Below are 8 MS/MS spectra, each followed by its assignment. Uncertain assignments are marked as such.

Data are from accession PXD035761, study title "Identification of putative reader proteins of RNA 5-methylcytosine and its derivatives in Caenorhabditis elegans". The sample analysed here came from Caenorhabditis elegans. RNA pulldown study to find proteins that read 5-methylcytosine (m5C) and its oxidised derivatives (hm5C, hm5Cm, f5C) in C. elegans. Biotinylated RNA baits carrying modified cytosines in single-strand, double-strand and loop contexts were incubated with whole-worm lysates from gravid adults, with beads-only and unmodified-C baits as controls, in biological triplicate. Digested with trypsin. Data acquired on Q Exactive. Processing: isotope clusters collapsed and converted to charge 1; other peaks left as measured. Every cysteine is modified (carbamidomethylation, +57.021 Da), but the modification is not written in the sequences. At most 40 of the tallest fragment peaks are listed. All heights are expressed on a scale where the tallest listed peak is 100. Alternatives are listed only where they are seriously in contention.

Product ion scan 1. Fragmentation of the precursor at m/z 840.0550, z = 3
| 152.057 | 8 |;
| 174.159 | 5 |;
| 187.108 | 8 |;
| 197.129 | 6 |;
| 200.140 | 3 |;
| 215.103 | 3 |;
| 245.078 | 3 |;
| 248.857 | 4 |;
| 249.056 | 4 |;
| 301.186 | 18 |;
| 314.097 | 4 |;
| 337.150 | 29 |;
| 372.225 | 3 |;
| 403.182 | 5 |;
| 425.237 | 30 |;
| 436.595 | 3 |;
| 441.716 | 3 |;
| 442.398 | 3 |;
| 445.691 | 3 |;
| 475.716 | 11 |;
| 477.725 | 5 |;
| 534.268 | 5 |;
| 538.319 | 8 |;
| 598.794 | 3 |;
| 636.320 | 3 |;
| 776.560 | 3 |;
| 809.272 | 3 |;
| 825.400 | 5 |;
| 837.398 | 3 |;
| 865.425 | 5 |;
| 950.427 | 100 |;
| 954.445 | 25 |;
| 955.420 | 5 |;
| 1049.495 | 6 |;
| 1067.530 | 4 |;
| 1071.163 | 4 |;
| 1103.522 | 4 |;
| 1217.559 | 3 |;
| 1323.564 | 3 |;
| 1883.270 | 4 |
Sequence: [Delta:H(2)C(2)]-LGLDIGDDEIEDSAVPSSCTAEAK (confidence 40%) or none of these (confidence 60%)
Fragment annotation:
197.129 → b2
200.140 → y2-H2O
245.078 → internal DE
425.237 → b4
475.716 → y9(2+)
538.319 → b5
825.400 → b8
950.427 → y9
954.445 → b9
1049.495 → y10
1067.530 → b10

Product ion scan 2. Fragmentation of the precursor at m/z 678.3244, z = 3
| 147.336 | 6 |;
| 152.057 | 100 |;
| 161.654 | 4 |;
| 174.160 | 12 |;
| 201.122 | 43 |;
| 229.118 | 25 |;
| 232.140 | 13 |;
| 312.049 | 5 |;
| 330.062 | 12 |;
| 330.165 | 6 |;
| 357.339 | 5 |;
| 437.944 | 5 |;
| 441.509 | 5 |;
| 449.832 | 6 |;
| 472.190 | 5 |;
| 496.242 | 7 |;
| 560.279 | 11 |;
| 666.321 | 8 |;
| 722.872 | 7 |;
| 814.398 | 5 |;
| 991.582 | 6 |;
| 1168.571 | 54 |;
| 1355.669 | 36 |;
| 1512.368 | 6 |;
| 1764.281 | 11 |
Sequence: DLGSSEIYPQTLAHSSN[Deamidated]GR (confidence 85%) or none of these (confidence 15%)
Precursor error: +0.8 ppm
Explained intensity: 37%
Bond coverage: 4 of 18
Order not shown by the fragments: D1-L2, G3-I7, P9-N17, G18-R19
Fragment annotation:
201.122 → a2
229.118 → b2
232.140 → y2
330.165 → internal SEI
666.321 → y12(2+)
1168.571 → y11

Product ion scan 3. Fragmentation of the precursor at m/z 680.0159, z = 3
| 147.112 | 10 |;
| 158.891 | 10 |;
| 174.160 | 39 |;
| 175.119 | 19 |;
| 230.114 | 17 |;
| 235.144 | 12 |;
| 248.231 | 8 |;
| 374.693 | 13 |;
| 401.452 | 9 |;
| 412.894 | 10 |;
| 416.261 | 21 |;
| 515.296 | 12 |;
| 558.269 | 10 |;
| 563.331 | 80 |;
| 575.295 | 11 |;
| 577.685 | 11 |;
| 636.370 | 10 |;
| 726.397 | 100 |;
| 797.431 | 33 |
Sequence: GATLTHFGLNNNAYFAGIR at M+1 (confidence 90%)
Explained intensity: 62%
Bond coverage: 6 of 18
Order not shown by the fragments: G1-T3, L4-N12, A16-I18
Fragment annotation:
175.119 → y1
230.114 → b3
416.261 → y4
563.331 → y5
726.397 → y6
797.431 → y7

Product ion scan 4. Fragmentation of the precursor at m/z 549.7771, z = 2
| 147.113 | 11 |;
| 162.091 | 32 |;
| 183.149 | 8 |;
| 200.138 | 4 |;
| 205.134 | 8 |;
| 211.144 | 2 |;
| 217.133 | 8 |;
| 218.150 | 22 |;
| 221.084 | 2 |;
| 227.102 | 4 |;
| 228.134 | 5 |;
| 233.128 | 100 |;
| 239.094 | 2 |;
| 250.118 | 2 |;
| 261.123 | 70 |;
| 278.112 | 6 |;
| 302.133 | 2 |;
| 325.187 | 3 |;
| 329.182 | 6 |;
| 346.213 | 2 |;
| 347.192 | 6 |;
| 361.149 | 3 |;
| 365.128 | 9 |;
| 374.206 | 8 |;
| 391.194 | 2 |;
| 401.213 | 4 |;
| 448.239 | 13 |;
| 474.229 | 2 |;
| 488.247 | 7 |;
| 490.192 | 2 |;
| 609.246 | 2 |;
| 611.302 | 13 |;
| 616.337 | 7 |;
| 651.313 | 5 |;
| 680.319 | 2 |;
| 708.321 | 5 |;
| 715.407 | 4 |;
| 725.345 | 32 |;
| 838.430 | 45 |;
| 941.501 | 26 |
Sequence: [Delta:H(2)C(2)]-YALNYTEAK (confidence 85%) or none of these (confidence 15%)
Precursor error: +0.3 ppm
Explained intensity: 80%
Bond coverage: 7 of 8
Order not shown by the fragments: Y1-A2
Fragment annotation:
147.113 → y1
162.091 → a1
200.138 → y2-H2O
218.150 → y2
228.134 → internal LN
233.128 → a2
250.118 → internal NY-CO
261.123 → b2
278.112 → internal NY
302.133 → internal TEA
329.182 → y3-H2O
346.213 → a3
347.192 → y3
374.206 → b3
391.194 → internal LNY
448.239 → y4
488.247 → b4
611.302 → y5
651.313 → b5
708.321 → y6-NH3
725.345 → y6
838.430 → y7

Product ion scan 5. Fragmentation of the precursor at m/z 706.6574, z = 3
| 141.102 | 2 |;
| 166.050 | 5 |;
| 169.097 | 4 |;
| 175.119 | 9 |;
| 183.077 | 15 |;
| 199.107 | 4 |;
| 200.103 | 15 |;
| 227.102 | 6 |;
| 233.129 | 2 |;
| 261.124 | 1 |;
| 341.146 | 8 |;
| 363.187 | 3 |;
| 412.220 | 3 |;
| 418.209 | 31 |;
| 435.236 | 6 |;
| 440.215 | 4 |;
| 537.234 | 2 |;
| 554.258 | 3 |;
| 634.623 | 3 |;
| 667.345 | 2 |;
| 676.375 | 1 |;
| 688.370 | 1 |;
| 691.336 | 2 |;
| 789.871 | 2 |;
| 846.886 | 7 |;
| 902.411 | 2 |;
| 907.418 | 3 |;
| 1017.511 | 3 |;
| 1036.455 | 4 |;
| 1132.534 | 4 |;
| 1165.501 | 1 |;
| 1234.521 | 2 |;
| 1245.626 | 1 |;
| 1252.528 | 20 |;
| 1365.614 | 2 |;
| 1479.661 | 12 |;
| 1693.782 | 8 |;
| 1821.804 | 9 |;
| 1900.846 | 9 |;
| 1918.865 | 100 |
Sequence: AQPENVNISEESEGRDSEK (confidence 99%)
Precursor error: -0.2 ppm
Explained intensity: 73%
Bond coverage: 12 of 18
Specificity: one end was not made by the enzyme
Order not shown by the fragments: A1-Q2, S12-E13, G14-D16, S17-K19
Fragment annotation:
183.077 → b2-NH3
199.107 → internal PE-CO
200.103 → b2
227.102 → internal PE
341.146 → internal PEN
363.187 → y3
440.215 → internal PENV
554.258 → internal PENVN
667.345 → internal PENVNI
691.336 → y6
789.871 → y14(2+)
846.886 → y15(2+)
902.411 → y16-H2O(2+)
907.418 → y8
1036.455 → y9
1165.501 → y10
1234.521 → y11-H2O
1252.528 → y11
1365.614 → y12
1479.661 → y13
1821.804 → y16
1900.846 → y17-H2O
1918.865 → y17

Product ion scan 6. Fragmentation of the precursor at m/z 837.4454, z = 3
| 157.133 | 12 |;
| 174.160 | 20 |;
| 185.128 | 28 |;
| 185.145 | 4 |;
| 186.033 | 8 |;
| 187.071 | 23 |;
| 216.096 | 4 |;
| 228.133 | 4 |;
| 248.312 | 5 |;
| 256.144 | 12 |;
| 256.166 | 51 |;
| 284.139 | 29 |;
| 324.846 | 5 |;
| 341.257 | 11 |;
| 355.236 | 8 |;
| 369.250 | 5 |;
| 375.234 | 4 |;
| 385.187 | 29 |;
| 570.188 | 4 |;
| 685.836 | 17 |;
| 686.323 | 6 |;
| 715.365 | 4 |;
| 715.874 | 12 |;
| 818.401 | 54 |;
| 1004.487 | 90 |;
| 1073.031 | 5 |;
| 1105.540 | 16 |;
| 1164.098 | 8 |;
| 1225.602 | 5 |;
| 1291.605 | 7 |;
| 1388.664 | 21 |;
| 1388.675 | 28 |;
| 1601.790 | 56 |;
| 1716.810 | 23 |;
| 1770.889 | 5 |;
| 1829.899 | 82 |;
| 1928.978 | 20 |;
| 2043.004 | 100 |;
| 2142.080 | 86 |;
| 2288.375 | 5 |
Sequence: LAAIVNVIDGN[Deamidated]RVQIDGPSSDVTR (confidence 70%) or LAAIVNVIDGNRVQ[Deamidated]IDGPSSDVTR (confidence 15%) or none of these (confidence 15%)
The doubt is over which residue is modified.
Fragment annotation (top candidate):
157.133 → a2
185.128 → b2
228.133 → internal VQ
256.166 → b3
341.257 → a4
355.236 → internal AAIV
369.250 → b4
375.234 → y3
715.365 → y13(2+)
818.401 → y8
1601.790 → y15
1716.810 → y16
1829.899 → y17
1928.978 → y18
2043.004 → y19
2142.080 → y20

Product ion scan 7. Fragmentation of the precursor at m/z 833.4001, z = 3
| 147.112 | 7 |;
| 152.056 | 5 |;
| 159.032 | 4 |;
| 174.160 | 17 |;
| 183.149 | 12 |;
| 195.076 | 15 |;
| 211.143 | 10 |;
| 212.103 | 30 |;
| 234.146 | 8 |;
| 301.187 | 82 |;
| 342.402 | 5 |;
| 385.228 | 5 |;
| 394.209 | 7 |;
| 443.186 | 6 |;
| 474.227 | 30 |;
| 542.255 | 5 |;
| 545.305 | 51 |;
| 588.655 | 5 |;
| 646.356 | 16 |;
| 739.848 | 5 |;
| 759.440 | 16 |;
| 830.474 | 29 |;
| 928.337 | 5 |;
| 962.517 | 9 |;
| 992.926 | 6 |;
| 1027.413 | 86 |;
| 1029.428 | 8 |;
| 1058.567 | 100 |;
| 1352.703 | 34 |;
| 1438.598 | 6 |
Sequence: SEECDHLGVPLSNPMAITPFPGK at M+2 (confidence 65%) or SEECDHLGVPLSN[Deamidated]PMAITPFPGK at M+1 (confidence 20%)
Deamidation and a 13C precursor both add about 1 Da.
Fragment annotation (top candidate):
147.112 → y1
183.149 → internal PL-CO
211.143 → internal PL
212.103 → internal NP
301.187 → y3
545.305 → y5
646.356 → y6
759.440 → y7
830.474 → y8
928.337 → b8
1027.413 → b9
1058.567 → y10

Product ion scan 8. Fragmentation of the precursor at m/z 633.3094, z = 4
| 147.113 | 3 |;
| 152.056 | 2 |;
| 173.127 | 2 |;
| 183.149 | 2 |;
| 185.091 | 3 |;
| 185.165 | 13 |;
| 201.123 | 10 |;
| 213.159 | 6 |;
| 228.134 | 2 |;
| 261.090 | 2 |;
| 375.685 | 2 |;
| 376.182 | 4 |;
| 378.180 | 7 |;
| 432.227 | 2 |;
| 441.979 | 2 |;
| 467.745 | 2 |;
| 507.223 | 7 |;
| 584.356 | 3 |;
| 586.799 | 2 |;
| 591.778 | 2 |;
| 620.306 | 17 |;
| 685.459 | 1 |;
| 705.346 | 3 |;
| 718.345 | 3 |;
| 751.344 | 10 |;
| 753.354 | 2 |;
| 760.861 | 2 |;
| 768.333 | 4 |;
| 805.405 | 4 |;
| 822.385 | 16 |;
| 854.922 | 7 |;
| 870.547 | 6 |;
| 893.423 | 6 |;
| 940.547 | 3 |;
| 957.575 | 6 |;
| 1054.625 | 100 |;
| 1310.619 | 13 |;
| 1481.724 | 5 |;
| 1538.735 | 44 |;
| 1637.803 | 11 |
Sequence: DIPIHVHTHDTSGAGVAAMLECAK (confidence 90%)
Precursor error: -0.8 ppm
Explained intensity: 43%
Bond coverage: 9 of 23
Specificity: one end was not made by the enzyme
Order not shown by the fragments: D1-A14, C22-A23
Fragment annotation:
147.113 → y1
201.123 → a2
228.134 → internal AGV
378.180 → y3
507.223 → y4
620.306 → y5
751.344 → y6
760.861 → b15-H2O(2+)
822.385 → y7
854.922 → b17(2+)
893.423 → y8
1481.724 → b14
1538.735 → b15
1637.803 → b16